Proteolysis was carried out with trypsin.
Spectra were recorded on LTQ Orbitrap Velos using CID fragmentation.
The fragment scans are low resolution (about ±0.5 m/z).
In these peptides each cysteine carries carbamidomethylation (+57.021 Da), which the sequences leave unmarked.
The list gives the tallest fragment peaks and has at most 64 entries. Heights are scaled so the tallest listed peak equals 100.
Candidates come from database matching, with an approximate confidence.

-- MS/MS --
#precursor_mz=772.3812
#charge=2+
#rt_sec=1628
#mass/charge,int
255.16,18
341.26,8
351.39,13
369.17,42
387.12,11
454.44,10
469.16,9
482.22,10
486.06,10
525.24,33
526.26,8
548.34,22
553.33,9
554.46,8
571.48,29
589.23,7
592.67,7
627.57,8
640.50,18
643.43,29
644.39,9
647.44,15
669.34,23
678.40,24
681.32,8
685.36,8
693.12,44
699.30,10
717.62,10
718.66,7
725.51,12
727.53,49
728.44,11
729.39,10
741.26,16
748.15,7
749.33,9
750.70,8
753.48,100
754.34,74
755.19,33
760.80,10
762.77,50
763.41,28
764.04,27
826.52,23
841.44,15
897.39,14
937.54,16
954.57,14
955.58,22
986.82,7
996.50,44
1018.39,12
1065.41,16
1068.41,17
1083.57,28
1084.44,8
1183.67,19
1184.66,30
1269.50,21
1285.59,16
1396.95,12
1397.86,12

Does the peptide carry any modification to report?
None.

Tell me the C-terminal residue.
Lysine, written K.

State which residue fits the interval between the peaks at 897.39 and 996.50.
Gap: 99.11 | Match: valine (V) | Residue mass: 99.07

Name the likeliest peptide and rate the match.
1. STTADLNGHVSWQK | 0.99

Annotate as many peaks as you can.
996.50  b10
763.41  precursor-H2O^2+
1083.57  b11
678.40  y12^2+
548.34  y4
955.58  y8
1269.50  b12
1183.67  y10
937.54  y8-H2O
841.44  y7
647.44  y5
897.39  b9
1084.44  b11 isotope
685.36  b7-H2O
589.23  b6
592.67  y10^2+

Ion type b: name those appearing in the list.
b6, b9, b10, b11 and b12.